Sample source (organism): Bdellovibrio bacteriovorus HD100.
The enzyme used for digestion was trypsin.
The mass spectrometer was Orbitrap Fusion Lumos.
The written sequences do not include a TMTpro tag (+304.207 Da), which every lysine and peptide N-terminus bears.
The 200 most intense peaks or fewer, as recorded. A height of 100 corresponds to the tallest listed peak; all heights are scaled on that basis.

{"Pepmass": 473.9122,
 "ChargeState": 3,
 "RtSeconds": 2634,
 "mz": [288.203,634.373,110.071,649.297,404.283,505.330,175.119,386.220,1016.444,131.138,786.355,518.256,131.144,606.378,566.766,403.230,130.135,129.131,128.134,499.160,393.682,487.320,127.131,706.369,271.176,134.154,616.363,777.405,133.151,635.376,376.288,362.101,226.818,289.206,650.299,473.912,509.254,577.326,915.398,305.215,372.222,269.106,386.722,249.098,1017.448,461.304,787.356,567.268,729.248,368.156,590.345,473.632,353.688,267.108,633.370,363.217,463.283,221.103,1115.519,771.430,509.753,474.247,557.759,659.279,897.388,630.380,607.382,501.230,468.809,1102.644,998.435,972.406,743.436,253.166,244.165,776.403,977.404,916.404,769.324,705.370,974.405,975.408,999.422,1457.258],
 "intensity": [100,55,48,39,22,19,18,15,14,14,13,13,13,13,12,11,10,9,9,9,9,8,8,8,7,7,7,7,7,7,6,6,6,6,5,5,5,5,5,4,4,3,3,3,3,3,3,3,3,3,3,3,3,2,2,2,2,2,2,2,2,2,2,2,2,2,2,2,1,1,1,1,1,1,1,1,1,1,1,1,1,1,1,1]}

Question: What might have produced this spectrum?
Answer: VTEHMDDIR
Confidence: confident, 99%

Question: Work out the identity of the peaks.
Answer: 175.119 is y1; 288.203 is y2; 403.230 is y3; 518.256 is y4; 649.297 is y5; 786.355 is y6; 393.682 is y6++; 915.398 is y7; 1016.444 is y8; 404.283 is b1; 505.330 is b2; 634.373 is b3; 771.430 is b4; 386.220 is b4++; 509.254 is b6++; 566.766 is b7++; 271.176 is y2-NH3; 501.230 is y4-NH3; 769.324 is y6-NH3; 897.388 is y7-H2O; 998.435 is y8-H2O; 999.422 is y8-NH3; 487.320 is b2-H2O; 616.363 is b3-H2O; 557.759 is b7-H2O++; 376.288 is a1; 606.378 is a3; 743.436 is a4; 473.912 is parent+++; 249.098 is int(EH-H2O); 267.108 is int(EH); 269.106 is int(HM); 362.101 is int(MDD); 368.156 is int(TEH); 499.160 is int(HMDD); 110.071 is immonium H; 305.215 is intact tag; 127.131 is reporter ion; 128.134 is reporter ion; 129.131 is reporter ion; 130.135 is reporter ion; 131.138 is reporter ion; 131.144 is reporter ion; 133.151 is reporter ion; 134.154 is reporter ion; 289.206 is y2 13C; 386.722 is b4++ 13C; 474.247 is parent+++ 13C; 509.753 is b6++ 13C; 567.268 is b7++ 13C; 607.382 is a3 13C; 635.376 is b3 13C; 650.299 is y5 13C; 787.356 is y6 13C; 916.404 is y7 13C; 1017.448 is y8 13C

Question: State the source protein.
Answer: Cysteine--tRNA ligase (cysS, Q6MKR7), residues 114 to 122.